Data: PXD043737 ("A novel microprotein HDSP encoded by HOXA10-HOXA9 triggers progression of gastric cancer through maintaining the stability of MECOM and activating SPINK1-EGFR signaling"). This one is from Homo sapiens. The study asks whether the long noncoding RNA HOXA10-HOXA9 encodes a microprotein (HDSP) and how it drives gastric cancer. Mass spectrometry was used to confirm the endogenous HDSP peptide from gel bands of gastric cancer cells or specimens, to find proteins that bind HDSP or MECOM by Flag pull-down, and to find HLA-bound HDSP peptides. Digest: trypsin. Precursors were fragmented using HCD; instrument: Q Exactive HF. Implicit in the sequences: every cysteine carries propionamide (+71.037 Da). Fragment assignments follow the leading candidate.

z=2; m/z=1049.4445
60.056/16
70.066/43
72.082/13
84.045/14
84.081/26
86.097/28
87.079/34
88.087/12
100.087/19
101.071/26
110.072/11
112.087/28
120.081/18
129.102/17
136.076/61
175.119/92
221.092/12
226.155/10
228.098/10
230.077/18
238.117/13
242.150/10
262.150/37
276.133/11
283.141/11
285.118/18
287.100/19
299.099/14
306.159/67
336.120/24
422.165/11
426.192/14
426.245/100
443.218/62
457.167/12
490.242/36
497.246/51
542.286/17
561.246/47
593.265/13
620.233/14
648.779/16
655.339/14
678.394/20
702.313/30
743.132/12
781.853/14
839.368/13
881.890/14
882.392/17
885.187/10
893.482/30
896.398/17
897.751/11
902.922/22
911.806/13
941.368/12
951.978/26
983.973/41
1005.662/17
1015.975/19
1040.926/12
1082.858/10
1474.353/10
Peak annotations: y1 +R at 175.12, y2 +M at 306.16, y3 +H at 443.22, y4 +V at 542.29, y16^2 at 881.89, b2 +YG at 221.09, b3 +D at 336.12, y3-NH3 at 426.19, prec-NH3^2 at 1040.93, GDG internal at 230.08, GDGG internal at 287.10, immonium V at 72.08, immonium Q-NH3 at 84.05, immonium Q at 101.07, immonium H at 110.07, immonium R-NH3 at 112.09, immonium F at 120.08, immonium Y at 136.08, y16^2 isotope at 882.39
Matches: {"YGDGGSSFQSTTGHCVHMR": 0.90}
Modified residues: only the fixed ones | Formula: C86H128N28O30S2 | Theoretical neutral mass: 2096.8793 Da | Precursor error: -2.3 ppm | Share of listed intensity explained: 36% | Protein match: Heterogeneous nuclear ribonucleoprotein H2 (HNRNPH2, P55795) | Location: 276-294 | Taxon: Homo sapiens | Neutral mass: 2096.874 Da | Residues the ladder does not order: Y1-G2, G4-C15